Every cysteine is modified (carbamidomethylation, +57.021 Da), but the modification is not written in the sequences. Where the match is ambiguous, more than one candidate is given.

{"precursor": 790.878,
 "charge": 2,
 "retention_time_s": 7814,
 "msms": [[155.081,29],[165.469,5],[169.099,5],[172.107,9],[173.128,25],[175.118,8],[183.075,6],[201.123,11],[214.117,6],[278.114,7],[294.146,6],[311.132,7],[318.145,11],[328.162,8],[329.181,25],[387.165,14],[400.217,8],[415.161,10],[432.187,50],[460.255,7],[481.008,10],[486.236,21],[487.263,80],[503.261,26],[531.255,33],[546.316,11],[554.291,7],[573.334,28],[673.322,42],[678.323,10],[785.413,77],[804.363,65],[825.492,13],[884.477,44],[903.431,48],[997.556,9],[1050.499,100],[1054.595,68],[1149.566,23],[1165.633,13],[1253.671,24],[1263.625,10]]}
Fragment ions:
175.118	y1
487.263	y5
673.322	y7
804.363	y8
903.431	y9
1050.499	y10
1149.566	y11
1263.625	y12
155.081	b2
318.145	b3
432.187	b4
531.255	b5
678.323	b6
328.162	y7-H2O²⁺
415.161	b4-NH3
503.261	a5
214.117	internal NV
278.114	internal YN
460.255	internal NVFV
Call: PGYNVFVMGEPGTGR [firm, 99%]
Chemical formula: C70H105N19O21S
Calculated monoisotopic mass: 1579.7453 Da
Matched intensity: 56%
Bond coverage: 9 of 14
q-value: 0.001
Protein match: endopeptidase La (PA4576, Q9HVK8)

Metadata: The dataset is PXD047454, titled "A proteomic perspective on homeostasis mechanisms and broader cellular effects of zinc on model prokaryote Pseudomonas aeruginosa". The sample was sourced from Pseudomonas aeruginosa PAO1. Proteomic study of how zinc availability affects Pseudomonas aeruginosa, comparing cultures grown in M9 minimal medium with or without 14.2 µM added Zn2+. Strain MPAO1 and a cntM knockout unable to make the zinc-complexing metabolite pseudopaline were used, with biological triplicates analysed by both DDA and DIA. Enzyme used for proteolysis: trypsin. Measured on Q Exactive.